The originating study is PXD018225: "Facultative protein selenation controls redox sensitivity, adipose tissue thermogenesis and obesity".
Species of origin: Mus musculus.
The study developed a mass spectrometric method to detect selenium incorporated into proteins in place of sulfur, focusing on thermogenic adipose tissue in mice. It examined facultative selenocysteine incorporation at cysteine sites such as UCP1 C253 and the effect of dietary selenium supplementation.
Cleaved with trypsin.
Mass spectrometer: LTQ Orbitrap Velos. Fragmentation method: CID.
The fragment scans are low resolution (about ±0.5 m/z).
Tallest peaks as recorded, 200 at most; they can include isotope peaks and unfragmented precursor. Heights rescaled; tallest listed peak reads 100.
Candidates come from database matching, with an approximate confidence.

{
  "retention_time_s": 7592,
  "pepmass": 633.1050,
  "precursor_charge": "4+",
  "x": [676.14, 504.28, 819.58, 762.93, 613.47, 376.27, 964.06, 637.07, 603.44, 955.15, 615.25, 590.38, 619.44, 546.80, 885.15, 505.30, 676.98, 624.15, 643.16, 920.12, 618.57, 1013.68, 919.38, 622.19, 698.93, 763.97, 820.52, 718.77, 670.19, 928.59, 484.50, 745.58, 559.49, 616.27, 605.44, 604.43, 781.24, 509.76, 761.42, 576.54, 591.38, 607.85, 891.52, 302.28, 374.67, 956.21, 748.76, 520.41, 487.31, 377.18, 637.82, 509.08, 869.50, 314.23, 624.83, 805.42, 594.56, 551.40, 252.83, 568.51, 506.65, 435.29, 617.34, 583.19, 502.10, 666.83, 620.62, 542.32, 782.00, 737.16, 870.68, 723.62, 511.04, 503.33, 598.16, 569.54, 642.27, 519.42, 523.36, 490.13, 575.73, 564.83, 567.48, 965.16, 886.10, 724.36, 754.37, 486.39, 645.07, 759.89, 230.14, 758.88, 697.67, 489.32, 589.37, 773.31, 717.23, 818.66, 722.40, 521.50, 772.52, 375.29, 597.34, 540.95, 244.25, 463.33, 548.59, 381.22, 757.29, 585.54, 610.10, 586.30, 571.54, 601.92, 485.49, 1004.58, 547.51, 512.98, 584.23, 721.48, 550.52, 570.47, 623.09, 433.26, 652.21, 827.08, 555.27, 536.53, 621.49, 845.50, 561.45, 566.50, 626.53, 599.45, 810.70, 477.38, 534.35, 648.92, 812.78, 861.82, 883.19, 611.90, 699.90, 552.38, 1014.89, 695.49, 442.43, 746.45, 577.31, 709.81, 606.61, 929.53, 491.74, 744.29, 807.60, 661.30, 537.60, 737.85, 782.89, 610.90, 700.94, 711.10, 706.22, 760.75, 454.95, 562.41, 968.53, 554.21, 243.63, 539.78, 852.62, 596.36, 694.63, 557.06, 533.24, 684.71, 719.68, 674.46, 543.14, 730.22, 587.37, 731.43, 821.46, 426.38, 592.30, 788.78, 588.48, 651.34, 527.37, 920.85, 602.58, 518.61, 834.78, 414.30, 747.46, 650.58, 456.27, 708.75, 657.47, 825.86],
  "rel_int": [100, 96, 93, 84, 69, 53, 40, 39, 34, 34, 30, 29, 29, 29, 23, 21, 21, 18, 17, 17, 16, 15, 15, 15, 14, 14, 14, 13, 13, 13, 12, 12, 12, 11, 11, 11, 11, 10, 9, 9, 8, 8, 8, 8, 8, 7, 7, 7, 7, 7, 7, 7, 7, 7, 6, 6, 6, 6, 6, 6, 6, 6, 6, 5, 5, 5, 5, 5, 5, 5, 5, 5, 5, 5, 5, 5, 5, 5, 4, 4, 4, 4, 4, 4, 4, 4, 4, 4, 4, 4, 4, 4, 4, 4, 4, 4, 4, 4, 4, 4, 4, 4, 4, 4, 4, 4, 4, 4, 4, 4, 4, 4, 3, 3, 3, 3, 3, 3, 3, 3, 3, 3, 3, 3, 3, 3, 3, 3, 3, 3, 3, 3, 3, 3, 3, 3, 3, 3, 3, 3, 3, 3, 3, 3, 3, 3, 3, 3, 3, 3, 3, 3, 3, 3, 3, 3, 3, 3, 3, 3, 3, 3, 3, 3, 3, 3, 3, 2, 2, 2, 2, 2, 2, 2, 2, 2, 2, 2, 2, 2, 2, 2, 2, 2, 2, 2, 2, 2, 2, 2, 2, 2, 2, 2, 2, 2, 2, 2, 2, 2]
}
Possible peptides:
1. [TMT6plex]-NGQVELHEFLQLMSAVQK[TMT6plex] | near certain, 99%
Modified residues: a TMT 6/10/11-plex tag on the N-terminus and a TMT 6/10/11-plex tag on K18; Chemical formula: C107[13C]8H187N27[15N]2O32S; Theoretical neutral mass: 2528.3827 Da; Precursor error: +3.2 ppm; Bonds covered: 9 of 17; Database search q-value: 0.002
Peak assignments:
| m/z | ion |
|---|---|
| 376.27 | y1 |
| 504.28 | y2 |
| 603.44 | y3 |
| 674.46 | y4 |
| 761.42 | y5 |
| 624.15 | y9^2 |
| 698.93 | b10^2 |
| 762.93 | b11^2 |
| 819.58 | b12^2 |
| 885.15 | b13^2 |
| 928.59 | b14^2 |
| 964.06 | b15^2 |
| 1013.68 | b16^2 |
| 955.15 | b15-H2O^2 |
| 377.18 | y1 M+1 |
| 505.30 | y2 M+1 |
| 604.43 | y3 M+1 |